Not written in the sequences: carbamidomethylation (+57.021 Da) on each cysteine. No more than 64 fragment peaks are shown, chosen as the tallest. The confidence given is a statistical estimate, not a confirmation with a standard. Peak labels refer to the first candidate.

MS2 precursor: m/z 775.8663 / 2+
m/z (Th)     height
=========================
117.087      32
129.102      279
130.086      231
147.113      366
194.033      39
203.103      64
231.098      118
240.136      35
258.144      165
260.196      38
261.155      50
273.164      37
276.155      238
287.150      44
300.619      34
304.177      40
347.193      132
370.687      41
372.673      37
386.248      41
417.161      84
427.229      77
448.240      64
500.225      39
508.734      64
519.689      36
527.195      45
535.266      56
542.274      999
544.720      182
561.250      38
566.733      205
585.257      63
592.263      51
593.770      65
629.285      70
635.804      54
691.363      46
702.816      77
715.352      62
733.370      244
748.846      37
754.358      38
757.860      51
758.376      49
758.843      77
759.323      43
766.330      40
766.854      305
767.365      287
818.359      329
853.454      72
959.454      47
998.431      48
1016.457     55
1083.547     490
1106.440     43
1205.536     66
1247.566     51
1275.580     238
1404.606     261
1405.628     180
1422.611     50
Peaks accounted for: [(147.113, "y1"), (276.155, "y2"), (347.193, "y3"), (448.240, "y4"), (535.266, "y5"), (733.370, "y7"), (959.454, "y9"), (1247.566, "y11"), (304.177, "b2"), (592.263, "b4"), (818.359, "b6"), (1016.457, "b8"), (508.734, "b8^2"), (1275.580, "b11"), (1404.606, "b12"), (702.816, "b12^2"), (129.102, "y1-H2O"), (130.086, "y1-NH3"), (258.144, "y2-H2O"), (715.352, "y7-H2O"), (287.150, "b2-NH3"), (998.431, "b8-H2O"), (500.225, "b8-NH3^2"), (593.770, "b10-H2O^2"), (629.285, "b11-H2O^2"), (766.854, "precursor-H2O^2"), (767.365, "precursor-NH3^2")]
Assignment: FRQCPEPTSTAEK - confident, 99%
Mods: only the fixed ones
Formula: C65H103N19O23S
Calculated monoisotopic mass: 1549.7195 Da
Error: -0.9 ppm
Protein: Probable helicase senataxin (SETX, Q7Z333)
Position in protein: 1274-1286
Organism: Homo sapiens

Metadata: Taxon: Homo sapiens. The sample: strain: U2OS; treatment: hydroxyurea; time: 24 h; extract: His10-SUMO-2 conjugate purification (denaturing). Cleaved with trypsin. The fragments were produced by HCD.